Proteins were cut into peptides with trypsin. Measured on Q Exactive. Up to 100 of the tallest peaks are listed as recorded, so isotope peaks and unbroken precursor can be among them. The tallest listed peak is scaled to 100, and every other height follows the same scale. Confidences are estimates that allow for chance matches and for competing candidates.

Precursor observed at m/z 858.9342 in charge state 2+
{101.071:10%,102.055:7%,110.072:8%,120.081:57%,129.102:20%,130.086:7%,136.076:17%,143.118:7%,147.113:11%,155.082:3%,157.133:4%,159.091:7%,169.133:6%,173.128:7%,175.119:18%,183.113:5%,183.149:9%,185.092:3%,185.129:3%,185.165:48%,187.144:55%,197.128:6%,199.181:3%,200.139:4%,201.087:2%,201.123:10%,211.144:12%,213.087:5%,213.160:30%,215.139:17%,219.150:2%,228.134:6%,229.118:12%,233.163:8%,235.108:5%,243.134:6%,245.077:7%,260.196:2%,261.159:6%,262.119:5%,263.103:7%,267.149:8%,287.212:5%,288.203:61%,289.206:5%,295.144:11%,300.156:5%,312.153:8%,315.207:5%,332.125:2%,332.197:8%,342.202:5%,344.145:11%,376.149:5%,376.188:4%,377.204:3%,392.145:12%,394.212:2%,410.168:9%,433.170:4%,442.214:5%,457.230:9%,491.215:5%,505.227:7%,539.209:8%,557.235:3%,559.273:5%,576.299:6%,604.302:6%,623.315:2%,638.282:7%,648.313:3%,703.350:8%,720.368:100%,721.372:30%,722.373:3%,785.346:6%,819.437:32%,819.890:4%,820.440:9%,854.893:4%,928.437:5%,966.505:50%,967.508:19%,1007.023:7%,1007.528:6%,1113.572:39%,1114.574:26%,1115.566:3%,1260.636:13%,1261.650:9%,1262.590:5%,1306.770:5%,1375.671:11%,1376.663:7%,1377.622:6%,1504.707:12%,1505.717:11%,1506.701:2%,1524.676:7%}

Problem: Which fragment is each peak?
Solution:
Imm-E	102.055
Imm-F	120.081
Imm-Y	136.076
int(PG)	155.082
int(VP-28)	169.133
y1	175.119
a2	185.165
int(VP)	197.128
int(VE-28)	201.123
b2	213.160
int(VE)	229.118
int(DF-28)	235.108
int(ED)	245.077
int(DF)	263.103
int(FF-28)	267.149
y2	288.203
y2+i	289.206
int(FF)	295.144
b3	342.202
int(VED)	344.145
int(EDF)	392.145
int(FFV)	394.212
int(DFF)	410.168
int(PGYD)	433.170
int(FFF)	442.214
b4	457.230
int(VEDF)	491.215
int(DFFF)	557.235
a5	576.299
b5	604.302
y5	623.315
y6	720.368
y6+i	721.372
y6+2i	722.373
y7	819.437
y7+i	820.440
y8	966.505
y8+i	967.508
y9	1113.572
y9+i	1114.574
y10	1260.636
y10+i	1261.650
y11	1375.671
y11+i	1376.663
y12	1504.707
y12+i	1505.717

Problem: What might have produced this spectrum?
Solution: IVEDFFFVPGYDIR (almost certain)